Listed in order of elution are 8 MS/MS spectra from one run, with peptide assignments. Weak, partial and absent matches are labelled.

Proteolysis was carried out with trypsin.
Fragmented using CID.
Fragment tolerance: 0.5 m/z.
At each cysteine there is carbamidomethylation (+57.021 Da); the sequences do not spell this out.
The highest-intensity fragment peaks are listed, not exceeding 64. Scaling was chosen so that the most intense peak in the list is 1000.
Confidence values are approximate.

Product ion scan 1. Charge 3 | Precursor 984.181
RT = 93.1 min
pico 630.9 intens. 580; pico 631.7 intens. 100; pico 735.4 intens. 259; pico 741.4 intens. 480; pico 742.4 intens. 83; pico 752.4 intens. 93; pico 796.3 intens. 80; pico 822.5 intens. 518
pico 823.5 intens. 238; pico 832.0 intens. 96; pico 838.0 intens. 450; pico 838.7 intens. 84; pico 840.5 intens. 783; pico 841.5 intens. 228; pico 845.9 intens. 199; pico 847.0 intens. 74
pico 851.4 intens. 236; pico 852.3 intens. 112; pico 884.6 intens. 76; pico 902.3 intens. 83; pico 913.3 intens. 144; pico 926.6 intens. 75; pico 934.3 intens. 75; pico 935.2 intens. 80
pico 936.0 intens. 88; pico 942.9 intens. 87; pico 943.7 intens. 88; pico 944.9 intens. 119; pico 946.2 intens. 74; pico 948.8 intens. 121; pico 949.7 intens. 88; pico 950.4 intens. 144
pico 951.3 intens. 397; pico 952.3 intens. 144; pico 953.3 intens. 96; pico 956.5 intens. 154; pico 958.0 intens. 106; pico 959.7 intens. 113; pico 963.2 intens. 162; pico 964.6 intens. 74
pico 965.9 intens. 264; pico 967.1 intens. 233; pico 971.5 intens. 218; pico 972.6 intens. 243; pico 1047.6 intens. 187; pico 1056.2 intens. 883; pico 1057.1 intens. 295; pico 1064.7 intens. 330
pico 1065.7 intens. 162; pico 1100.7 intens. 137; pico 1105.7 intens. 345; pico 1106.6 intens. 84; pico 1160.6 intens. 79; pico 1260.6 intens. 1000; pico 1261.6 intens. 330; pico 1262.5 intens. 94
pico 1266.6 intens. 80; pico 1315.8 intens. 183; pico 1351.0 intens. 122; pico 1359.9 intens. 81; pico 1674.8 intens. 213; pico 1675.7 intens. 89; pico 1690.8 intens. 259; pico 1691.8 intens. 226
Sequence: AGPFVGLVVPNTYEM[Oxidation]VPVLESPSFVASK 90%
Formula: C137H212N30O40S
Theoretical neutral mass: 2949.5198 Da
Intensity explained: 58%
Fragment annotation: 1260.6 y12, 1056.2 y19^2+, 840.5 b9, 630.9 y12^2+, 822.5 y8, 741.4 b8, 951.3 y9, 1105.7 y20^2+, 1064.7 y10 or b20^2+, 1261.6 y12 13C, 1690.8 b16, 735.4 y7, 823.5 y8 13C, 841.5 b9 13C, 1691.8 b16 13C, 845.9 b16^2+, 1315.8 b13, 950.4 y17^2+, 952.3 y9 13C, 742.4 b8 13C, 796.3 b15^2+, 934.3 y9-NH3

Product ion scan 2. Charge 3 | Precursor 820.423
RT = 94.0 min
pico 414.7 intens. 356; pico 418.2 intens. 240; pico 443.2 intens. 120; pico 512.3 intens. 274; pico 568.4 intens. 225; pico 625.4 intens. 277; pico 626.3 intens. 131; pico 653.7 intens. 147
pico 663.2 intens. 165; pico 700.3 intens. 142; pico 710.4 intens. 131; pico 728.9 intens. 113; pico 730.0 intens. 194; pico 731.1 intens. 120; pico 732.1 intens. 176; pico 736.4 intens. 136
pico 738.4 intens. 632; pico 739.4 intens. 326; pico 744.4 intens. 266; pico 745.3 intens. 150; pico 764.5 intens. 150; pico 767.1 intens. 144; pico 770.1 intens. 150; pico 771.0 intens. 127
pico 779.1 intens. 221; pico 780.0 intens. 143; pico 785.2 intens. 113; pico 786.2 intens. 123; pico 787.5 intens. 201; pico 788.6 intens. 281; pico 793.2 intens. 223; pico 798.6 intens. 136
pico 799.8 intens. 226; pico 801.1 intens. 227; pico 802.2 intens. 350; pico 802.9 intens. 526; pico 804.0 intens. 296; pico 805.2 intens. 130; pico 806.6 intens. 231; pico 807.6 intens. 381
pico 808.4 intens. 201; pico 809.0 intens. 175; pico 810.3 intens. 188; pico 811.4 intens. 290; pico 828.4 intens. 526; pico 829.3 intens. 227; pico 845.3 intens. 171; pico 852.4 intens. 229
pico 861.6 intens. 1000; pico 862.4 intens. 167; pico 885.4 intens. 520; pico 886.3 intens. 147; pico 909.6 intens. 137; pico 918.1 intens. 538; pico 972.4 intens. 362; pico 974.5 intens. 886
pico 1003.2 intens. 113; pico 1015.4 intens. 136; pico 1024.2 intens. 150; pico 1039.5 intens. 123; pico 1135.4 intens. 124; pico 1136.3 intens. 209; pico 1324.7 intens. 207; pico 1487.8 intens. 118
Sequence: ADLLVLLSDVDGLYSGPPSEPSSK 99%
Formula: C109H175N25O39
Theoretical neutral mass: 2458.2479 Da
Intensity explained: 54%
Fragment annotation: 861.6 y17^2+, 974.5 y19^2+, 738.4 b7, 918.1 y18^2+, 828.4 y8, 885.4 y9, 807.6 b16-H2O^2+, 972.4 y10, 414.7 y8^2+, 739.4 b7 13C, 625.4 b6, 512.3 b5, 744.4 b14^2+, 418.2 y4, 829.3 y8 13C, 568.4 y11^2+, 1324.7 b13, 809.0 y16-H2O^2+, 663.2 b13^2+, 1024.2 y20^2+, 886.3 y9 13C, 626.3 b6 13C, 1135.4 y11, 1039.5 b10, 443.2 y9^2+, 1487.8 b14

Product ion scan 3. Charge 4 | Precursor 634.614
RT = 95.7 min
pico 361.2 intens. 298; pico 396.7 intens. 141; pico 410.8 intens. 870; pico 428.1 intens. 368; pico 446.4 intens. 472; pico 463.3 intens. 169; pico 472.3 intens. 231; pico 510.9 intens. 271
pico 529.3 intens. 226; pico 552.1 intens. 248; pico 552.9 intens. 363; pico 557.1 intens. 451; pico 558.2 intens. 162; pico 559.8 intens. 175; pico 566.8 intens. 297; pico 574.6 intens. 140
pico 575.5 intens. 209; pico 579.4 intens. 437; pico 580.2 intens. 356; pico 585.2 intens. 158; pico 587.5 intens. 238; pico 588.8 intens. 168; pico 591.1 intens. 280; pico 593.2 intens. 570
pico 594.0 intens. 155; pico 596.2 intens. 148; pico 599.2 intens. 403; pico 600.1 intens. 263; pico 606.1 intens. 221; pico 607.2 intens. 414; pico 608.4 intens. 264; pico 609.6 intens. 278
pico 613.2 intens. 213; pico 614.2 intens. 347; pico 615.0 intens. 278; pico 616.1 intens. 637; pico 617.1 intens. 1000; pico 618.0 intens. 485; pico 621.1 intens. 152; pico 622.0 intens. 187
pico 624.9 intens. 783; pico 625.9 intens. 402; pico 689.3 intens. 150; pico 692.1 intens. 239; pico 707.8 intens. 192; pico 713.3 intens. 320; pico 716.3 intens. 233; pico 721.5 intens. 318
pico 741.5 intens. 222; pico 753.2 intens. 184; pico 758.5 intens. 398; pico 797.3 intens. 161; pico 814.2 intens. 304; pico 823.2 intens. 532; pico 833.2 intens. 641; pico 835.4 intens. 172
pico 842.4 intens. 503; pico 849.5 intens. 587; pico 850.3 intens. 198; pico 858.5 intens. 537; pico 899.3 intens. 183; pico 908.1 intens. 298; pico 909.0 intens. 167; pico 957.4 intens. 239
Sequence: QRPLLIVAEDLESEALGTLILNK 99%
Formula: C113H195N29O36
Theoretical neutral mass: 2534.4320 Da
Intensity explained: 27%
Fragment annotation: 410.8 b7^2+, 624.9 b11^2+, 833.2 b15^2+, 858.5 y16^2+, 823.2 y15^2+, 446.4 b8^2+, 758.5 y7, 721.5 b6, 908.1 y17^2+, 361.2 b6^2+, 510.9 b9^2+, 608.4 b5

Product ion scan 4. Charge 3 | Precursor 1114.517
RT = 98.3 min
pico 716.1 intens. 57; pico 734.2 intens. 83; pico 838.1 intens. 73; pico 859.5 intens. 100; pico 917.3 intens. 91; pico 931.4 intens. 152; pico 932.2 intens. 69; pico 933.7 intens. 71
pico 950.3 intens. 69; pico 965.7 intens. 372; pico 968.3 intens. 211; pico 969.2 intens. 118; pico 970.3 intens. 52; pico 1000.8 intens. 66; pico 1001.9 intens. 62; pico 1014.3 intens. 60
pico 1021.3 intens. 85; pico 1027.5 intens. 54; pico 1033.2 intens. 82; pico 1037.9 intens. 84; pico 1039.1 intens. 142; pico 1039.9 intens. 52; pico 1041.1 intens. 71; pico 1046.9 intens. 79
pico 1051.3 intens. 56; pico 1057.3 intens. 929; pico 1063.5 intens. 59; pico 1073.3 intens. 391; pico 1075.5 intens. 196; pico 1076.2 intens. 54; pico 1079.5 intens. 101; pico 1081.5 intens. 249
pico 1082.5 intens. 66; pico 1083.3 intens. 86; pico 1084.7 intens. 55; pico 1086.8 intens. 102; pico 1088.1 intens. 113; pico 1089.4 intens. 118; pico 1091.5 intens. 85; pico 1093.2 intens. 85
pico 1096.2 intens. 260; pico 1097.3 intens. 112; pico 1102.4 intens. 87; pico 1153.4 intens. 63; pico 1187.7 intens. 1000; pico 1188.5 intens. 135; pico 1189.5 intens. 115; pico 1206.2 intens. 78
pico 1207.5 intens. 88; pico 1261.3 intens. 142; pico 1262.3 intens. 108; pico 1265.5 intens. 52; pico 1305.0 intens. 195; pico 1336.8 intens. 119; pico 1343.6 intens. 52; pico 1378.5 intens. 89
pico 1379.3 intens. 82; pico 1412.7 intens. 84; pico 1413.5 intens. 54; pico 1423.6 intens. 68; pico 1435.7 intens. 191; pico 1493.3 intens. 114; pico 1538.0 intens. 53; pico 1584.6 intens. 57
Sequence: GDPSDDFSFPSLFPDAM[Oxidation]RPVTDPVANLFDR 90%
Formula: C149H217N37O49S
Theoretical neutral mass: 3340.5347 Da
Intensity explained: 51%
Fragment annotation: 1187.7 y21^2+, 1057.3 y28^3+, 965.7 y17^2+, 968.3 b9, 1305.0 y23^2+, 1435.7 y25^2+, 931.4 y8, 1261.3 y22^2+, 1039.1 y18^2+, 969.2 b9 13C, 1493.3 y26^2+, 859.5 y15^2+, 917.3 y16^2+, 1378.5 y24^2+, 1412.7 b13, 734.2 b7, 1206.2 b22^2+, 950.3 b9-H2O, 1413.5 b13 13C, 1343.6 y12, 1265.5 b12

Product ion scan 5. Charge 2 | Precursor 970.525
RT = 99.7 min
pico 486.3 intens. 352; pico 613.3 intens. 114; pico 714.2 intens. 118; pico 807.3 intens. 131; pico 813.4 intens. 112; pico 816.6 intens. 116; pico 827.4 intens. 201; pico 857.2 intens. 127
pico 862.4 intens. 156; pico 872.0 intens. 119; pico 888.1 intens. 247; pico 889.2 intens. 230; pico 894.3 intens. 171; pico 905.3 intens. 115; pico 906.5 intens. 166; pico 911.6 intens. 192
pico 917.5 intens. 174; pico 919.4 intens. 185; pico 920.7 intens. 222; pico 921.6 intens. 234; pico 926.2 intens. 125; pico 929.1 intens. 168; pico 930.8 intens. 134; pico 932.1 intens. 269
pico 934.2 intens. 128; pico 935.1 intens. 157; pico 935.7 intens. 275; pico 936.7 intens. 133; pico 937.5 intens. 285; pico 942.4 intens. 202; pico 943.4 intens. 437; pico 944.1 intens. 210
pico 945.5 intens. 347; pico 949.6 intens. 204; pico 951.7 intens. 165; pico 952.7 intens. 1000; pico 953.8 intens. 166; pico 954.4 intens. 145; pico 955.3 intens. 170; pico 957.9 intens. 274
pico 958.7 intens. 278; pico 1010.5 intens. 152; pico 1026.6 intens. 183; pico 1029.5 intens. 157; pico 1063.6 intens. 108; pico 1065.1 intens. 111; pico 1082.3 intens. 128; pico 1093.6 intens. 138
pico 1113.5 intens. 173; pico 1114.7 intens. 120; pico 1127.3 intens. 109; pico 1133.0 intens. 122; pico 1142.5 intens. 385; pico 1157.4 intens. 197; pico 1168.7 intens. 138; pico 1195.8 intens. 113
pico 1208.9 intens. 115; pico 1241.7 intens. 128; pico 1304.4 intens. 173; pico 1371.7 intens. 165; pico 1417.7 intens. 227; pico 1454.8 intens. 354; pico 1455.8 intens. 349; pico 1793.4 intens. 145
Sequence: CPSAVLAVLDSLVEPLEK 90%
Formula: C86H146N20O28S
Theoretical neutral mass: 1939.0336 Da
Intensity explained: 20%
Fragment annotation: 1142.5 y10, 1454.8 b14, 486.3 y4, 1455.8 b14 13C, 827.4 y7, 911.6 b9, 1026.6 b10, 1113.5 b11, 1029.5 y9, 1241.7 y11, 714.2 y6

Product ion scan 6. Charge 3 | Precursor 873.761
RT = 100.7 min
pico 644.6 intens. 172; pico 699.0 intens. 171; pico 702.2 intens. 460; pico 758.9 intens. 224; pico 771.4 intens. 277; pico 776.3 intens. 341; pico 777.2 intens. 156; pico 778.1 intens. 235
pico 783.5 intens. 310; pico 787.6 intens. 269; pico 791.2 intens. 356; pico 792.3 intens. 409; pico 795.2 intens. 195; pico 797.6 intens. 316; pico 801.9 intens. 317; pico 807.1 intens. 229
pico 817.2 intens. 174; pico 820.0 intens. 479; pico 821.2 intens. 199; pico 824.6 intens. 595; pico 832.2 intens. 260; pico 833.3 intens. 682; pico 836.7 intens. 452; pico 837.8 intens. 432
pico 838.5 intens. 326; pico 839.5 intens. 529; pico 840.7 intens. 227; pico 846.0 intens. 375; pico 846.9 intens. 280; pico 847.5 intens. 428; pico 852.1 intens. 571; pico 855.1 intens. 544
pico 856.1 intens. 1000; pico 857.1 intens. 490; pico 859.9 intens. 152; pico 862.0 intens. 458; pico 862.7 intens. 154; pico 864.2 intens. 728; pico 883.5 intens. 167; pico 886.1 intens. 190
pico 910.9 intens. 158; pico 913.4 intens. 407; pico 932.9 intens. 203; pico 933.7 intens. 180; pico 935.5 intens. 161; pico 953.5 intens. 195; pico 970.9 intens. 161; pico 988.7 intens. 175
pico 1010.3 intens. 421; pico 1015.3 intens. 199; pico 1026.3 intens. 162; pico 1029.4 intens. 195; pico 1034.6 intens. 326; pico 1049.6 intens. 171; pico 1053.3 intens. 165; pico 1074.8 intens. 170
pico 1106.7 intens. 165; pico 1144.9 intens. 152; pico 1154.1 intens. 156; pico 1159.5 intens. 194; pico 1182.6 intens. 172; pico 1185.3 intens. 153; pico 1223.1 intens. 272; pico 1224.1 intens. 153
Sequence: GPSMVTGGLIGVLGGFM[Oxidation]YAYQNSAGR 85%; or other 15%
Formula: C115H179N31O35S2
Theoretical neutral mass: 2618.2621 Da
Intensity explained: 10%
Fragment annotation: 913.4 b10 or b19^2+, 776.3 y14^2+, 1223.1 b25^2+, 1029.4 y9, 795.2 y7, 1159.5 y10-NH3 or b23^2+, 1182.6 b13, 1074.8 y21^2+

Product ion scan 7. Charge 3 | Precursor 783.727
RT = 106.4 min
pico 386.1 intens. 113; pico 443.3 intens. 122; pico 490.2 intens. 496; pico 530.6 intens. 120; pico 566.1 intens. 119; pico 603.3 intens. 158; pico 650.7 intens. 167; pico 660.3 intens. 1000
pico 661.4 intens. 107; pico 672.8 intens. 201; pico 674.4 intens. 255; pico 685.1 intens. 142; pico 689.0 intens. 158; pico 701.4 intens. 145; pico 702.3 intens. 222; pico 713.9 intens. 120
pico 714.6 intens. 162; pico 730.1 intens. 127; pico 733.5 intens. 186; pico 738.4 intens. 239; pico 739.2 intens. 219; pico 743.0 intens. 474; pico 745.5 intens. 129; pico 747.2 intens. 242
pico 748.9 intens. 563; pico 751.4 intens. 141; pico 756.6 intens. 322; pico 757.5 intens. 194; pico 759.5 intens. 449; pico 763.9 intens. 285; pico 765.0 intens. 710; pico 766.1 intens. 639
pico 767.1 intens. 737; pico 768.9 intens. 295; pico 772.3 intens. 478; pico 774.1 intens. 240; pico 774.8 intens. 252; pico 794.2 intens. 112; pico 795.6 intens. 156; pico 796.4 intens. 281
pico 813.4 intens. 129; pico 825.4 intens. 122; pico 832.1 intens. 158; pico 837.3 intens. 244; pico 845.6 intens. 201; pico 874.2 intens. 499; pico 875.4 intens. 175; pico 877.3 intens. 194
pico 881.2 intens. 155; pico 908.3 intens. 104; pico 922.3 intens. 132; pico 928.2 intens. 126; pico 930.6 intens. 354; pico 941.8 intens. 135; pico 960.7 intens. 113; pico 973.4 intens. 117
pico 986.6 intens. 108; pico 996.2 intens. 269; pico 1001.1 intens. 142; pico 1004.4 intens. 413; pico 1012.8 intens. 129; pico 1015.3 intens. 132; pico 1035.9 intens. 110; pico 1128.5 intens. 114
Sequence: GVDLDALLDM[Oxidation]SSEDLVGLFPAR 60%; or other 40%
Fragment annotation: 660.3 y6, 874.2 b17^2+, 490.2 y4, 759.5 y7, 1004.4 b19^2+, 930.6 b18^2+, 845.6 b16^2+, 603.3 y5, 661.4 y6 13C

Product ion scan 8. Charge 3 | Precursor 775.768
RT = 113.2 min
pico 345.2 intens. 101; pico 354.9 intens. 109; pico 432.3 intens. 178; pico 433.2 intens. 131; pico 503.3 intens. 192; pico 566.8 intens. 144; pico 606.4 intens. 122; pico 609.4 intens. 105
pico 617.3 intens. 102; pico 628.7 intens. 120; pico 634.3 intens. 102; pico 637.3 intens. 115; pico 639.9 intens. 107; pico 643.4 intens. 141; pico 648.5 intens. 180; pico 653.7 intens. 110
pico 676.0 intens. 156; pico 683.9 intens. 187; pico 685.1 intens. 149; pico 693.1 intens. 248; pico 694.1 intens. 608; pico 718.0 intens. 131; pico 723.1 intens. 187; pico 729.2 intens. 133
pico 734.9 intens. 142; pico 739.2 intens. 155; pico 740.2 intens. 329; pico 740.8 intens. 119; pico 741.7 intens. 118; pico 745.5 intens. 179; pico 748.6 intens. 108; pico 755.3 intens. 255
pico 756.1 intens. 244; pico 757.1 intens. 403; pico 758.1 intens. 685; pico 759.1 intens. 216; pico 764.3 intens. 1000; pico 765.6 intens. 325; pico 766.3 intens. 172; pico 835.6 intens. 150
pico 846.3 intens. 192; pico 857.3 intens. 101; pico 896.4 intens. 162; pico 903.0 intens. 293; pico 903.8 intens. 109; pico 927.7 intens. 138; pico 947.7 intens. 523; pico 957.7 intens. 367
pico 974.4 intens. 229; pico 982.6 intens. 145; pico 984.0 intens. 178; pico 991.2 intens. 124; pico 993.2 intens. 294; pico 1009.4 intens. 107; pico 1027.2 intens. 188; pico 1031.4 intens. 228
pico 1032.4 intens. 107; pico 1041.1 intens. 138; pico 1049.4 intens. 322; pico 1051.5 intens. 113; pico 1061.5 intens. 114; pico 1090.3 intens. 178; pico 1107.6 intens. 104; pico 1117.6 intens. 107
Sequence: NLLASSDPEVVVAALETLASVVK 90%
Formula: C103H177N25O35
Theoretical neutral mass: 2324.2839 Da
Intensity explained: 33%
Fragment annotation: 764.3 y15^2+, 947.7 b19^2+, 957.7 y19^2+, 740.2 b15^2+, 1049.4 y21^2+, 993.2 y20^2+, 846.3 y8 or b17-H2O^2+, 503.3 y5, 683.9 b14^2+, 648.5 b13^2+, 1090.3 b22^2+, 432.3 y4, 991.2 b20^2+, 1009.4 b10-NH3, 345.2 y3